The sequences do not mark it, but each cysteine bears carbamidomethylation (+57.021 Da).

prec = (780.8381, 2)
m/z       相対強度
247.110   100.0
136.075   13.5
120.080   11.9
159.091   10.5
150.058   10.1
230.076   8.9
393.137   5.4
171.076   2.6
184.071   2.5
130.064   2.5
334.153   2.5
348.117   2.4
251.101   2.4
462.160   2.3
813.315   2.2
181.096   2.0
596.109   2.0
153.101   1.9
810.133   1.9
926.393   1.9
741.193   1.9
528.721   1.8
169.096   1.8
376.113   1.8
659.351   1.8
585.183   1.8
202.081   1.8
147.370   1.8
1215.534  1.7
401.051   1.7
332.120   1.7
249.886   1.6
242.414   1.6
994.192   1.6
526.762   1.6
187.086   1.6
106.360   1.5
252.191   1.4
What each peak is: immonium F = 120.080, immonium Y = 136.075, y1 = 150.058, immonium W = 159.091, a2 = 202.081, b2 = 230.076, y2 = 247.110, int. YS = 251.101, int. FW = 334.153, b3-NH3 = 376.113, b3 = 393.137, b4-H2O = 462.160, b6 = 813.315, b7 = 926.393
Proposed peptides:
1. NDYSFWLSTAEPM: 0.99
Modified residues: none | Precursor error: +0.9 ppm | Explained intensity: 80% | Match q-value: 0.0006 | From protein: BMA-EMB-9, isoform a (Bma-emb-9, A0A1I9G4A2) | Organism: Brugia malayi | Measured neutral mass: 1559.662 Da

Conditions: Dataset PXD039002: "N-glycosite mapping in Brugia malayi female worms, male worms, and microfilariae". The sample was sourced from Brugia malayi. Experimental condition: material: whole worms; time: adult female; treatment: PNGase F deglycosylation in 18O water; extract: total tryptic peptides (no enrichment). The proteins were cleaved with trypsin. Acquisition details: instrument Q Exactive, fragmentation HCD.